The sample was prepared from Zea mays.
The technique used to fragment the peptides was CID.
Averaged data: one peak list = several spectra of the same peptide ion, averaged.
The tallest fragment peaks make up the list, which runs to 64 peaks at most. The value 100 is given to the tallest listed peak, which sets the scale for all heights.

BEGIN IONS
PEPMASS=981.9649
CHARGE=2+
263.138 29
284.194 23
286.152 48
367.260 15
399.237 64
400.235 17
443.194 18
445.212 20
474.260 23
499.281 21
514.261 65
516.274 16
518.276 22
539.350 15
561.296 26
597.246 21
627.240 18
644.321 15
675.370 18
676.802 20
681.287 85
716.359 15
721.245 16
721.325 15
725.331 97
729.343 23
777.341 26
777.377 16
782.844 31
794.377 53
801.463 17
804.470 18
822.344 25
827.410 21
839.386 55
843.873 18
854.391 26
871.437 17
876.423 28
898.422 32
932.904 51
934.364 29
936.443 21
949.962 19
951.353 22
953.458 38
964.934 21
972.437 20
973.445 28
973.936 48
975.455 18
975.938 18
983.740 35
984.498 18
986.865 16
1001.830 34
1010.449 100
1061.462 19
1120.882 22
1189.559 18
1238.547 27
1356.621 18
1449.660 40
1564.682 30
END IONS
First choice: VWLDPNEVSEISM(ox)ANSR
Est. probability: 0.99
Alternative assignments: none in contention
Theoretical neutral mass: 1961.9153 Da
Matched intensity: 51%
Cleavages seen: 9 of 16
Interpreted peaks:
1010.449 y9
725.331 y13(2+)
681.287 y6
514.261 b4
399.237 b3
839.386 y15(2+)
794.377 y7
286.152 b2
973.936 prec-NH3(2+) iso1
1449.660 y13
953.458 b8
782.844 y14(2+)
1564.682 y14
973.445 prec-NH3(2+)
1238.547 y11
777.341 y7-NH3
854.391 b7
936.443 b8-NH3
676.802 y12(2+)
949.962 prec-CH4SO(2+)
400.235 b3 iso1